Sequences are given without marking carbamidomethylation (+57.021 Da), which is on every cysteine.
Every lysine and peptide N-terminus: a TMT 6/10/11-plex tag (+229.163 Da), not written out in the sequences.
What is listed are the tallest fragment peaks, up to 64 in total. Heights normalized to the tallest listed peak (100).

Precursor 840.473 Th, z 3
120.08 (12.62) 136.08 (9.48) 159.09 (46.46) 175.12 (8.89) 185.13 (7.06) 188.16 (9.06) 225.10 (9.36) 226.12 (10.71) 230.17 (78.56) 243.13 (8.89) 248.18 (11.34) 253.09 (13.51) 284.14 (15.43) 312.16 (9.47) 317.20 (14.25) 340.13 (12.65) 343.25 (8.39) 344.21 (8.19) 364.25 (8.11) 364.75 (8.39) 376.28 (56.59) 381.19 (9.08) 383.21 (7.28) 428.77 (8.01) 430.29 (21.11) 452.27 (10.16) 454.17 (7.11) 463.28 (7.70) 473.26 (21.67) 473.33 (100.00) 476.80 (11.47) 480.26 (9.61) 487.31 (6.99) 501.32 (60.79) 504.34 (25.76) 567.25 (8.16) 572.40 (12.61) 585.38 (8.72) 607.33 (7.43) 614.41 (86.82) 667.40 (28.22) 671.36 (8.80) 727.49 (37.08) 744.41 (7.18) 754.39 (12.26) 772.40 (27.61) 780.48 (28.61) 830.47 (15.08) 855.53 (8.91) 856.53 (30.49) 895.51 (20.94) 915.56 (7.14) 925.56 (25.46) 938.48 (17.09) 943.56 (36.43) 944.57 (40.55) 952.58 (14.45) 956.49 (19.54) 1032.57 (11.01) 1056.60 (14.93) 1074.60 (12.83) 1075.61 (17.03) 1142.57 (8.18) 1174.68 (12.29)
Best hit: SLAILESMVLNSHDLYQK
How sure: almost certain
Modified residues: only the fixed ones | Theoretical neutral mass: 2518.3871 Da | Share of listed intensity explained: 65% | Backbone bonds with an ion: 14 of 17 | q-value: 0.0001 | Source protein: Engulfment and cell motility protein 1 (Elmo1, Q8BPU7) | Protein positions: 201-218 | Taxon: Mus musculus | Observed mass: 2518.397 Da
Peak annotations: 136.08 = imm. Y; 185.13 = int(LA); 225.10 = int(SH); 230.17 = tag ion; 243.13 = int(LE); 253.09 = int(HD); 317.20 = b1; 340.13 = int(SHD); 376.28 = y1; 430.29 = b2; 454.17 = int(NSHD); 473.33 = a3; 487.31 = y2-NH3; 501.32 = b3; 504.34 = y2; 614.41 = b4; 667.40 = y3; 727.49 = b5; 780.48 = y4; 856.53 = b6; 895.51 = y5; 925.56 = b7-H2O; 943.56 = b7; 944.57 = b7 M+1; 1032.57 = y6; 1056.60 = b8-H2O; 1074.60 = b8; 1075.61 = b8 M+1
Further peaks fit a co-eluting peptide: NEPTTPSWLAEIPPWVPK/3 at m/z 840.81, with 473.26 = b2; 572.40 = y3; 671.36 = b4; 772.40 = b5; 855.53 = y5; 952.58 = y6; 956.49 = b7; 1142.57 = b8

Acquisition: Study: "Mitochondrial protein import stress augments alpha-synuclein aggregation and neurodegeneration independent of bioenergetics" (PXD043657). The specimen is from Mus musculus. The sample: material: spinal cord, Triton X-100 insoluble fraction; extract: 0.5% Triton X-100 insoluble fraction. Digested with trypsin. Instrument used: Orbitrap Fusion Lumos.